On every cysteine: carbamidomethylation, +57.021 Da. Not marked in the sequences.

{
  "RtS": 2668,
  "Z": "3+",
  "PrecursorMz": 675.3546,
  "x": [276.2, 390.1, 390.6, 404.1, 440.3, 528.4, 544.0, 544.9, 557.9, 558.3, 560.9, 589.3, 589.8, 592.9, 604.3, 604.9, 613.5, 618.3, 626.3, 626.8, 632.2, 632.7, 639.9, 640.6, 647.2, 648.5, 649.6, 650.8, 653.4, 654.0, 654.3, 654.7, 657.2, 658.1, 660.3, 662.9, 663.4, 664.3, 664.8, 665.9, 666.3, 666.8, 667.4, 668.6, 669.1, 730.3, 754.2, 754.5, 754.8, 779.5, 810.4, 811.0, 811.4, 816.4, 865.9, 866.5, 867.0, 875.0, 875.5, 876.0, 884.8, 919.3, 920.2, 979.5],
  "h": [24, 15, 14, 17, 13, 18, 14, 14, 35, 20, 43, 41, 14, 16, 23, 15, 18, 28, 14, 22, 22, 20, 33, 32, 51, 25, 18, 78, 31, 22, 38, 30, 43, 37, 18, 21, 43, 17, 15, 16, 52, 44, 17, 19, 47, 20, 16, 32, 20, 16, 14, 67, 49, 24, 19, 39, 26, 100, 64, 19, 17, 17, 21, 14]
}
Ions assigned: y_4 = 528.4, y_6 +SD = 730.3, y_13 2+ = 754.5, y_14 2+ +I = 811.0, y_15 2+ +Q = 875.0, b_2 +FK = 276.2, b_3 +Q = 404.1, b_5 +IS = 604.3, y_5-NH3 or y_16 3+ = 626.3
Top hit: FKQISEAYDVLSDPQKR, highly likely, 90%
Molecular formula: C90H142N24O29
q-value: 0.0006
Stretches of unproven order: F1-K2, E6-L11, S12-D13, P14-R17

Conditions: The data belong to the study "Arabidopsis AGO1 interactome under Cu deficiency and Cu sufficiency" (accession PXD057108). The biological source of the sample is Arabidopsis thaliana. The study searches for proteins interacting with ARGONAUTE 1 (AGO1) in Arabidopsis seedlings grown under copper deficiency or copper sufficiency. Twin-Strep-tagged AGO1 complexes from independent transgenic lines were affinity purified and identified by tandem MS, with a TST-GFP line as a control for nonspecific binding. Sample conditions: strain: Col-0; material: seedlings; time: 12 days growth; extract: Strep-Tactin affinity purification of TST-AGO1 complexes. The digest was prepared with trypsin. Peptides were fragmented with CID and the spectra were recorded on Orbitrap Fusion. Fragment m/z values are accurate only to about 0.5.